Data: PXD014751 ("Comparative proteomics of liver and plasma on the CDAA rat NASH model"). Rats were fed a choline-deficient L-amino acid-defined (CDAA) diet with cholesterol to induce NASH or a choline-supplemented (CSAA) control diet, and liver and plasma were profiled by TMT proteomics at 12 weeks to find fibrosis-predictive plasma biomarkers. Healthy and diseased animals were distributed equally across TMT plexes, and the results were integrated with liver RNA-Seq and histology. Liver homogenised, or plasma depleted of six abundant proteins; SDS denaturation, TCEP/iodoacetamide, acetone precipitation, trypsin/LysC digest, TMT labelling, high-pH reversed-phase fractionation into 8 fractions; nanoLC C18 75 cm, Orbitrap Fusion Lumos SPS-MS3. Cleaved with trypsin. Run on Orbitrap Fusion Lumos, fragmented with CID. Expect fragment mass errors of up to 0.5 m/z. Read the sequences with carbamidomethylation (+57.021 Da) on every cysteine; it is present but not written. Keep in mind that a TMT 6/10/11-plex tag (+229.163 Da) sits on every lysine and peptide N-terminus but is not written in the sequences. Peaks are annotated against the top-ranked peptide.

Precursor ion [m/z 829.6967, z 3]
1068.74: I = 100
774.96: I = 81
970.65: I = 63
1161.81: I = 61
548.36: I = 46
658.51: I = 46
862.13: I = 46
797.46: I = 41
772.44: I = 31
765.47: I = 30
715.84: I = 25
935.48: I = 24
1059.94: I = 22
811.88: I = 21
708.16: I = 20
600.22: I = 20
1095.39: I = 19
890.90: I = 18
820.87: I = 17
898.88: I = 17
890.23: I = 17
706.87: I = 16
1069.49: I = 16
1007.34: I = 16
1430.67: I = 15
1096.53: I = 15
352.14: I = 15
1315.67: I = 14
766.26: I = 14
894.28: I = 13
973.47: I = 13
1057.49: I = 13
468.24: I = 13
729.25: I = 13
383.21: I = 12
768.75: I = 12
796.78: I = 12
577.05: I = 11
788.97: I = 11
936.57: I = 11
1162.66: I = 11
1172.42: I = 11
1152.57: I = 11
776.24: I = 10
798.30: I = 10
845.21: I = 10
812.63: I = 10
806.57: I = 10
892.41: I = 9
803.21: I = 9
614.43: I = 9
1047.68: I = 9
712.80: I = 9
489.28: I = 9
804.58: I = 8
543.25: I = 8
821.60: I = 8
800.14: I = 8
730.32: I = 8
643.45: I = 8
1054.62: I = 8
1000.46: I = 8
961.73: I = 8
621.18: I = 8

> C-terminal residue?
F = phenylalanine.

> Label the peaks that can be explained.
* 1068.74 = b17++
* 970.65 = b15++
* 1161.81 = b18++
* 548.36 = y4
* 658.51 = b10++
* 862.13 = b13++
* 797.46 = b12++
* 765.47 = b5 or y6
* 715.84 = b11++
* 935.48 = b7
* 708.16 = y5 or b4
* 1095.39 = b8
* 706.87 = b11-H2O++
* 1430.67 = b11
* 1096.53 = b8 iso1
* 352.14 = y2
* 1315.67 = b10
* 894.28 = y7
* 1057.49 = y8
* 577.05 = b9++
* 936.57 = b7 iso1
* 1172.42 = y9
* 1152.57 = b9
* 961.73 = b15-H2O++
* 621.18 = b3

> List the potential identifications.
LYDSGGLCGYDYEGCPVWF, probability 0.99

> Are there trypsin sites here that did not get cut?
Missed cleavages: none.

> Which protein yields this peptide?
Similar to SEC14 (S. cerevisiae)-like 2 (Predicted), isoform CRA_a (RGD1565810_predicted, A6IKE3), residues 28 to 46 (not unique: other genes encoding it, 1).